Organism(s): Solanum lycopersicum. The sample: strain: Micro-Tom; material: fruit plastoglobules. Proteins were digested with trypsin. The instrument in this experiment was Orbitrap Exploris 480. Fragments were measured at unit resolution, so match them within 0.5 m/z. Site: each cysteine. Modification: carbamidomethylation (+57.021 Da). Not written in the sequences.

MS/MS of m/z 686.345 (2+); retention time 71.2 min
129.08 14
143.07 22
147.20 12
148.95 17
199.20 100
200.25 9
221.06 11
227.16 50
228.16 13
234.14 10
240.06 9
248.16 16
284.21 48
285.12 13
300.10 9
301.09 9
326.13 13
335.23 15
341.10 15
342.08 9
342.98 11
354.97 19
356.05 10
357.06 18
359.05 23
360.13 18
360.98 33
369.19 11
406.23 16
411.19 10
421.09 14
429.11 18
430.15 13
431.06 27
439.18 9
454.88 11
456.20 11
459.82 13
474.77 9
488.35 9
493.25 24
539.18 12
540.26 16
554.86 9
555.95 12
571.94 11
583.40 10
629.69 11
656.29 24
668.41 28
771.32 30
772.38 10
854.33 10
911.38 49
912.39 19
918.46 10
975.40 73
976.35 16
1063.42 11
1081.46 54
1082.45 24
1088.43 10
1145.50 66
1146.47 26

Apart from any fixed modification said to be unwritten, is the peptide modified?
Reportable modification: yes; oxidation on M6.

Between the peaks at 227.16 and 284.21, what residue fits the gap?
Peak-to-peak difference 57.05; matches glycine (G), residue mass 57.02.

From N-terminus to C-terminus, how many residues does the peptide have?
Residues: 13.

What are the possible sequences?
IIGIGM[+15.9949]DYSATSK
Match confidence: high, 99%

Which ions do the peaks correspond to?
{"147.20": "y1", "234.14": "y2", "335.23": "y3", "406.23": "y4", "493.25": "y5", "656.29": "y6", "771.32": "y7", "918.46": "y8", "459.82": "y8^2", "975.40": "y9", "488.35": "y9^2", "1088.43": "y10", "1145.50": "y11", "227.16": "b2", "284.21": "b3", "129.08": "y1-18", "583.40": "b6-18", "199.20": "a2", "369.19": "a4", "772.38": "y7 iso1", "976.35": "y9 iso1", "1146.47": "y11 iso1"}

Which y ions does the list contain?
y1, y2, y3, y4, y5, y6, y7, y8, y9, y10 and y11.

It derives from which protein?
UspA domain-containing protein (LOC101265425, A0A3Q7FXR6), residues 6 to 18.

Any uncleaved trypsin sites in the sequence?
No site was missed.

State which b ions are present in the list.
b2 and b3.